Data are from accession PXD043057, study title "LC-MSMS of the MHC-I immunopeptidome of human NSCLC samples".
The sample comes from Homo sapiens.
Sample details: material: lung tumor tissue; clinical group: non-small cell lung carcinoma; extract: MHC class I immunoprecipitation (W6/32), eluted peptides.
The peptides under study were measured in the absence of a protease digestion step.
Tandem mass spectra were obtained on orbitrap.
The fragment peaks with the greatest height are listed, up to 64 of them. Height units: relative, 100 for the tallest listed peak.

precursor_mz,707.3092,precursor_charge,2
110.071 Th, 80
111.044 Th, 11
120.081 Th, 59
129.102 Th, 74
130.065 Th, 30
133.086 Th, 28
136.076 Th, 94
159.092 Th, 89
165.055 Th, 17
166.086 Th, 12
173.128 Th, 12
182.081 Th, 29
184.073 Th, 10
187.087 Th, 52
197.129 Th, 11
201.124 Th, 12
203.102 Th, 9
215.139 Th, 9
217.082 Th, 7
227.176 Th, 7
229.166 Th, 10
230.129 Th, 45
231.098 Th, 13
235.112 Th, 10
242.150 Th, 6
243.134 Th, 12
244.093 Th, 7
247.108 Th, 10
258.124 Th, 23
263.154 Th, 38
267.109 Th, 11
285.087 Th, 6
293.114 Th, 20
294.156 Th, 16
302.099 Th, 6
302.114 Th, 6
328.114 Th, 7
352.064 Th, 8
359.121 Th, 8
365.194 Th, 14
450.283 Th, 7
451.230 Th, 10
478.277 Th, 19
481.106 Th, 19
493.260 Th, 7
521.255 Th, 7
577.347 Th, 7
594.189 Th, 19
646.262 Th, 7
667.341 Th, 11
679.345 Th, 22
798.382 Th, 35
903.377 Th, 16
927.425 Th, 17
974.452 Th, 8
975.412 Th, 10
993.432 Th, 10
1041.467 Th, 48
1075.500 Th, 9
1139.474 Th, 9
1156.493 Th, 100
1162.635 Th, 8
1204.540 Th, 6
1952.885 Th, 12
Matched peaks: 136.076 -> imm(Y); 159.092 -> imm(W); 182.081 -> y(1); 230.129 -> a(2); 258.124 -> b(2); 293.114 -> y(2)-H2O; 359.121 -> internal-DNE; 667.341 -> y(5); 798.382 -> y(6); 903.377 -> b(7); 927.425 -> y(7); 1041.467 -> y(8); 1139.474 -> y(9)-NH3; 1156.493 -> y(9)
Plausible peptides: {"AWDNEMRVTEY": 0.99}
Mods: none; Molecular formula: C61H88N16O21S; Theoretical neutral mass: 1412.6031 Da; Precursor error: +0.6 ppm; Protein match: Tenascin (TNC, P24821); Residues: 642-652; Species: Homo sapiens; Precursor neutral mass: 1412.604 Da; Residues whose order the peaks leave open: A1-W2, V8-E10